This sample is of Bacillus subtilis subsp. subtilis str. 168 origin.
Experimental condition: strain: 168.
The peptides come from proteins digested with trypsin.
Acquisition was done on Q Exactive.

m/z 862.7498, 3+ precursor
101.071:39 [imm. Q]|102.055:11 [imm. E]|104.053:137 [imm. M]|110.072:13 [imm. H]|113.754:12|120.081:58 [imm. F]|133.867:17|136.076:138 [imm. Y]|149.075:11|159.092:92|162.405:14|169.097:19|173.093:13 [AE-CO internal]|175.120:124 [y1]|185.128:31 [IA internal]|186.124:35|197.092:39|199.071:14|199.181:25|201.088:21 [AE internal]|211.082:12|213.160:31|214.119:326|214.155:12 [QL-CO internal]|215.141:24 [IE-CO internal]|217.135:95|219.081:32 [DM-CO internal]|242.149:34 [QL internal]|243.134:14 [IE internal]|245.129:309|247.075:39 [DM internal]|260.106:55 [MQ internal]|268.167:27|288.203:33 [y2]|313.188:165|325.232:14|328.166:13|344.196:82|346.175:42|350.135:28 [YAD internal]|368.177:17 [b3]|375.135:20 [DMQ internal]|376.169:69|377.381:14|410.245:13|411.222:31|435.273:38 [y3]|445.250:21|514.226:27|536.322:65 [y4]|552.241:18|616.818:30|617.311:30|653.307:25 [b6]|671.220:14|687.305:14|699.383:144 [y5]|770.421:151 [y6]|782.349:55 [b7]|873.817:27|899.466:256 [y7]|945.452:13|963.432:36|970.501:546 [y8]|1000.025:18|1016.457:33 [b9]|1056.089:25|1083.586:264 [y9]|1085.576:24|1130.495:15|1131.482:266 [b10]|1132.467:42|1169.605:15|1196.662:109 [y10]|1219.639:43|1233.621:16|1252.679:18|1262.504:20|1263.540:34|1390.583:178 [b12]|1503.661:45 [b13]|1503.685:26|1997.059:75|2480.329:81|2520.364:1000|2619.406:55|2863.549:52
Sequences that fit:
  MVHN(+0.98)GIEYADMQLIAEAYTFLR (prob. 95%)
Modified residues: deamidation on N4
Chemical formula: C116H176N28O35S2
Calculated monoisotopic mass: 2585.2294 Da
Intensity explained: 48%
Backbone bonds with an ion: 15 of 21
Precursor neutral mass: 2585.228 Da
Order not fixed by the main ion series: M1-H3, N4-I6, Y8-A9, M11-Q12